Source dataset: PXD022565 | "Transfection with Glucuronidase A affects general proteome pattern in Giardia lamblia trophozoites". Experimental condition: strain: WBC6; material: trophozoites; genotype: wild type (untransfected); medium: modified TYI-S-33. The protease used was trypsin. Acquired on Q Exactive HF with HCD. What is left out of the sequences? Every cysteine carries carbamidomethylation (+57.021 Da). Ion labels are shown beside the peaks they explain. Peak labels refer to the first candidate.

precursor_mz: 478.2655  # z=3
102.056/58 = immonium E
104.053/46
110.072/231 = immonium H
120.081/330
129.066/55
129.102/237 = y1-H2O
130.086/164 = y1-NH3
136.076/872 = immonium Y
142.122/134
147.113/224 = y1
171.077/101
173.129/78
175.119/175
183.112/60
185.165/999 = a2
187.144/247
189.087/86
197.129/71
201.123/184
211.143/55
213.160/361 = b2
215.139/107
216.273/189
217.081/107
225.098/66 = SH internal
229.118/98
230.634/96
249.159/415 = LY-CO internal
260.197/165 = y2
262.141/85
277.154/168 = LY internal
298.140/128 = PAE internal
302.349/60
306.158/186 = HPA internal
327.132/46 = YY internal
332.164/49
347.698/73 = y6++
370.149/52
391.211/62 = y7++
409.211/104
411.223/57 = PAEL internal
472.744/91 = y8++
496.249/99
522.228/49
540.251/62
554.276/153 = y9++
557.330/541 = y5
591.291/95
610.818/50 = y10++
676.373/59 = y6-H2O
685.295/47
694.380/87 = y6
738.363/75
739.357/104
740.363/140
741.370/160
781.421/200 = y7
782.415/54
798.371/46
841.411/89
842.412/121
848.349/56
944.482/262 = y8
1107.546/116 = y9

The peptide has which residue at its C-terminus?
It is lysine (K).

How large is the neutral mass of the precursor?
Neutral mass = 3 × (m/z − 1.00728) = 1431.775 Da.

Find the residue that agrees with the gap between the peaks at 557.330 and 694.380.
The residue mass of histidine (H) is 137.059, which matches the gap of 137.050.

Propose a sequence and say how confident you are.
IVLYYSHPAELK
Est. probability: 0.99
Other candidates: none found

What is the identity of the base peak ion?
At m/z 185.165 the ion is a2, which denotes the first 2 residues (IV), charge 1+, minus CO.